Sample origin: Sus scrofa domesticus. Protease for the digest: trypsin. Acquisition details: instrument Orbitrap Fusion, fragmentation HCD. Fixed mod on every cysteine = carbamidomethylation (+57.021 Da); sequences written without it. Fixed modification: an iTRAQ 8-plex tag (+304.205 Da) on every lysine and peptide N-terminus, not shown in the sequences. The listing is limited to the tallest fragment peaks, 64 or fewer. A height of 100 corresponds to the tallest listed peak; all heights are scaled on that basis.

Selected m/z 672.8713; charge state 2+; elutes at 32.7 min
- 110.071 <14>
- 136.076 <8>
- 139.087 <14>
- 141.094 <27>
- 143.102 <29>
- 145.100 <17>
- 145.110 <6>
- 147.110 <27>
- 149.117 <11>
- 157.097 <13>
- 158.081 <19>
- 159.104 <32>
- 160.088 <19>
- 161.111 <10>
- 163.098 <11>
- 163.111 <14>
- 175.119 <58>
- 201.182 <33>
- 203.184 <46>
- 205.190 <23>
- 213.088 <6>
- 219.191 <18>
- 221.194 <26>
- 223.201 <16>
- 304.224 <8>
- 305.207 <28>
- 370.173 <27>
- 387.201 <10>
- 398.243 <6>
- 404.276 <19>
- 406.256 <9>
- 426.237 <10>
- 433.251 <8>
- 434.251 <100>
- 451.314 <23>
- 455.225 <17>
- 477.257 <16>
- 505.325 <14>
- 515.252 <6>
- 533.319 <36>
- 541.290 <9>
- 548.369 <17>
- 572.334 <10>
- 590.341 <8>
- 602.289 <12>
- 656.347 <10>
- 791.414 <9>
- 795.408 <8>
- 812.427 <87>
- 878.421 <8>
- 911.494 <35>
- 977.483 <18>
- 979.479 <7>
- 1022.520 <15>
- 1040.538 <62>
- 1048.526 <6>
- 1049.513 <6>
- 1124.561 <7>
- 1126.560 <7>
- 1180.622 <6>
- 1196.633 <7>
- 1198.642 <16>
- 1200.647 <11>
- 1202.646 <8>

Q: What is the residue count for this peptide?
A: 10 amino acid residues.

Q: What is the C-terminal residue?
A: Arginine, symbol R.

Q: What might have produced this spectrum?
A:
1) EVPLSGAPDR 0.99

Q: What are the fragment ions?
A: y1 (175.119), y3 (387.201), y5 (515.252), y6 (602.289), y8 (812.427), y9 (911.494), b1 (434.251), b2 (533.319), y3-NH3 (370.173), y8-NH3 (795.408), a1 (406.256), a2 (505.325), int PLSGA (426.237)

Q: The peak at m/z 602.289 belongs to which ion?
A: Identity of m/z 602.289: y6 - the last 6 residues (SGAPDR), charge 1+.

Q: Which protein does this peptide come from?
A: LIM domain 7 (LMO7, A0A8D1NKD2), residues 527 to 536 (not unique: other genes encoding it, 12).

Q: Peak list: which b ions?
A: b1 and b2.

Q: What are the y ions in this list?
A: y1, y3, y5, y6, y8 and y9.